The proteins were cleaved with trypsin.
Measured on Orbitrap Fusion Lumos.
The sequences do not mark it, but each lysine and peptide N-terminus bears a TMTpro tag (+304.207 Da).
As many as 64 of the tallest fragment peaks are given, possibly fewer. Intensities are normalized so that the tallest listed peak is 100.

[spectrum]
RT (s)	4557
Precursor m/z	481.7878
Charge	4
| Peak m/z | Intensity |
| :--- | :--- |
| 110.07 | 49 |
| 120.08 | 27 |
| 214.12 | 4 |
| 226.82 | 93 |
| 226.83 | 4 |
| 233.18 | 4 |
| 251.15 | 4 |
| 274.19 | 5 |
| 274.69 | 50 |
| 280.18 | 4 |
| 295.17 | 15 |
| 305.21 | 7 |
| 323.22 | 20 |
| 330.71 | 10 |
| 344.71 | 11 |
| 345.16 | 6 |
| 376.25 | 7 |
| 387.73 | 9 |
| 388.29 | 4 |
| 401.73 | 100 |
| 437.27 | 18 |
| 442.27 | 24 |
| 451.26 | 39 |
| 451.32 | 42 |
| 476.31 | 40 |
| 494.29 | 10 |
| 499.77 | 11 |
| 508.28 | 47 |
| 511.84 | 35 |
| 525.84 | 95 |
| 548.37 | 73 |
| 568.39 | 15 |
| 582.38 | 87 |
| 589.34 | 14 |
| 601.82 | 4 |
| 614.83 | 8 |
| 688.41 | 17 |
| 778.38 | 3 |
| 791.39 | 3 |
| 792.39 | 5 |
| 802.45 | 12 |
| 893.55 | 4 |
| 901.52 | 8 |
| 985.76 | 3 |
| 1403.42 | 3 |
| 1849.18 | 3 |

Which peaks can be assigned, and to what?
mz,ion
451.32,y1 +K
548.37,y2 +P
274.69,y2²⁺
442.27,b1 +H
589.34,b2 +F
295.17,b2²⁺
688.41,b3 +V
344.71,b3²⁺
802.45,b4 +N
401.73,b4²⁺
901.52,b5 +V
451.26,b5²⁺
508.28,b6²⁺ +N
499.77,b6-NH3²⁺
214.12,int. VN
110.07,immonium H
120.08,immonium F
305.21,cleaved tag

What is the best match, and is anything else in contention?
HFVNVNFTLPK
Est. probability: 99%
Alternative assignments: none in contention

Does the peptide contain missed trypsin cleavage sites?
There are none.

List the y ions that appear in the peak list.
y1 and y2.